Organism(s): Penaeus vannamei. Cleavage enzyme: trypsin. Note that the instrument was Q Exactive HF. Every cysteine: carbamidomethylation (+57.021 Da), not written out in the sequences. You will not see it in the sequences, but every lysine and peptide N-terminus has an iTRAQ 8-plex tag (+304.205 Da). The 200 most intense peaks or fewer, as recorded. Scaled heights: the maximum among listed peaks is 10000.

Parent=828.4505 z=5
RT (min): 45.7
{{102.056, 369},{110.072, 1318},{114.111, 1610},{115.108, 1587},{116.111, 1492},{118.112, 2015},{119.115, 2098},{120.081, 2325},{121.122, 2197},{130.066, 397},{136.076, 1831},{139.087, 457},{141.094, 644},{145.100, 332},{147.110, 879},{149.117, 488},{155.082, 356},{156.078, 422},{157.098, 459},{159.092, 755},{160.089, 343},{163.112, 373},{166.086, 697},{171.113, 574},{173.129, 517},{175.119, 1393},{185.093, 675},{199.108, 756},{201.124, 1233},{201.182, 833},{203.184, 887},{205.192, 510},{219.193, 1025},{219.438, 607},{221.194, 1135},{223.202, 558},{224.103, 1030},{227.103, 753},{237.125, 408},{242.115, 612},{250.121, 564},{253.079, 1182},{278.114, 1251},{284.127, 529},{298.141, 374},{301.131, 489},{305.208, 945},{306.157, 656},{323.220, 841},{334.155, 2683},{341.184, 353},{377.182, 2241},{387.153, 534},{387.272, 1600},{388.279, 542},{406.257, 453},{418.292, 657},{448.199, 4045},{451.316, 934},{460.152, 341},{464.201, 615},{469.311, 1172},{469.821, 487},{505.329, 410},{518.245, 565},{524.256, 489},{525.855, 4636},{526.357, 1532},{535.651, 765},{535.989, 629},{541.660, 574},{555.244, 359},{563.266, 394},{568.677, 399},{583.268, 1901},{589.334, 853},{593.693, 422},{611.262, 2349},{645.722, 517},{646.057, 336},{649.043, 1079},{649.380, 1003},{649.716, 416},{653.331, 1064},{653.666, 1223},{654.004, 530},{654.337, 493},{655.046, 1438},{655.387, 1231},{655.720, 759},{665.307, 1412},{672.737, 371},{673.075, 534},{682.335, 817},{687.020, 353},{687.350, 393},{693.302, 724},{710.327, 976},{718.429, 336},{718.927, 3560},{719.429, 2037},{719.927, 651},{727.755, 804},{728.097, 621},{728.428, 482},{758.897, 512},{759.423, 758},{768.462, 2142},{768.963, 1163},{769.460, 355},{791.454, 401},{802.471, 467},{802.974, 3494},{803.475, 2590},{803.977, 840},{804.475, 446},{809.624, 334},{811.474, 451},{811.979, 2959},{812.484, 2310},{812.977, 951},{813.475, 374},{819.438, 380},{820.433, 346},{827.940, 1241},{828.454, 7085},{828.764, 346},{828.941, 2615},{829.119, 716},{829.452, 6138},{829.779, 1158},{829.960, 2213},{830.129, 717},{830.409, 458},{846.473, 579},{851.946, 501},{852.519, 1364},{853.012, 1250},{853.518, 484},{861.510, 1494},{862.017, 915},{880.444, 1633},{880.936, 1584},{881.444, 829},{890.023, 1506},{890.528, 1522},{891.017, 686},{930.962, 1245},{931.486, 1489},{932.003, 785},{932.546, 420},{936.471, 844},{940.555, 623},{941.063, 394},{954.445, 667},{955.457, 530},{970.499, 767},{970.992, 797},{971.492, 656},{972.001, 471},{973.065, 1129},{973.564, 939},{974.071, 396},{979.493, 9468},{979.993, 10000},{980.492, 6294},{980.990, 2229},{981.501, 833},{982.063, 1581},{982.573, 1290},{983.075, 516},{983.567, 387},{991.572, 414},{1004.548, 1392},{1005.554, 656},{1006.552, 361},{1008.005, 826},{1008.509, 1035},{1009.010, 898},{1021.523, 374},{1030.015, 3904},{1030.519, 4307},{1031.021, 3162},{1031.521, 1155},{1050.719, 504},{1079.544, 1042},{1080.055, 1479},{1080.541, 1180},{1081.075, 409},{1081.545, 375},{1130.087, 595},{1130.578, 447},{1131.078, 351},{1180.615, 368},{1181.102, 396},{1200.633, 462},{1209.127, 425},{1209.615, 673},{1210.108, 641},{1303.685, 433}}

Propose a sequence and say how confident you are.
TVKLPSSDVSVGTTVTPTGWGRPSDSASGISDVLR
Estimated probability: 99%

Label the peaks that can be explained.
{"175.119": "y1+", "387.272": "y3+", "589.334": "y5+", "759.423": "y7+", "846.473": "y8+", "1004.548": "y10+", "758.897": "y15++", "851.946": "y16++", "880.444": "y17++", "930.962": "y18++", "979.493": "y19++", "653.331": "y19+++", "1030.015": "y20++", "687.020": "y20+++", "1079.544": "y21++", "1130.087": "y22++", "1180.615": "y23++", "1209.127": "y24++", "406.257": "b1+", "505.329": "b2+", "469.311": "b3++", "1050.719": "b4+", "525.855": "b4++", "718.927": "b8++", "768.462": "b9++", "811.979": "b10++", "861.510": "b11++", "890.023": "b12++", "940.555": "b13++", "970.499": "y19-H2O++", "802.974": "b10-H2O++", "852.519": "b11-H2O++", "982.063": "b14-H2O++", "828.454": "p^5", "157.098": "int. VG", "171.113": "int. GI", "173.129": "int. TV-CO", "185.093": "int. PS", "199.108": "int. TP", "201.124": "int. TV", "301.131": "int. GWG", "387.153": "int. PSSD", "159.092": "immonium W", "114.111": "reporter", "115.108": "reporter", "116.111": "reporter", "118.112": "reporter", "119.115": "reporter", "121.122": "reporter", "388.279": "y3+ M+1", "526.357": "b4++ M+1", "653.666": "y19+++ M+1", "654.004": "y19+++ M+2", "654.337": "y19+++ M+3", "687.350": "y20+++ M+1", "719.429": "b8++ M+1", "719.927": "b8++ M+2", "768.963": "b9++ M+1", "769.460": "b9++ M+2", "803.475": "b10-H2O++ M+1", "803.977": "b10-H2O++ M+2", "804.475": "b10-H2O++ M+3", "812.484": "b10++ M+1", "862.017": "b11++ M+1", "890.528": "b12++ M+1", "941.063": "b13++ M+1", "970.992": "y19-H2O++ M+1", "971.492": "y19-H2O++ M+2", "972.001": "y19-H2O++ M+3", "979.993": "y19++ M+1", "980.492": "y19++ M+2", "980.990": "y19++ M+3", "982.573": "b14-H2O++ M+1", "983.075": "b14-H2O++ M+2", "1005.554": "y10+ M+1", "1006.552": "y10+ M+2", "1030.519": "y20++ M+1", "1031.021": "y20++ M+2", "1031.521": "y20++ M+3", "1080.055": "y21++ M+1"}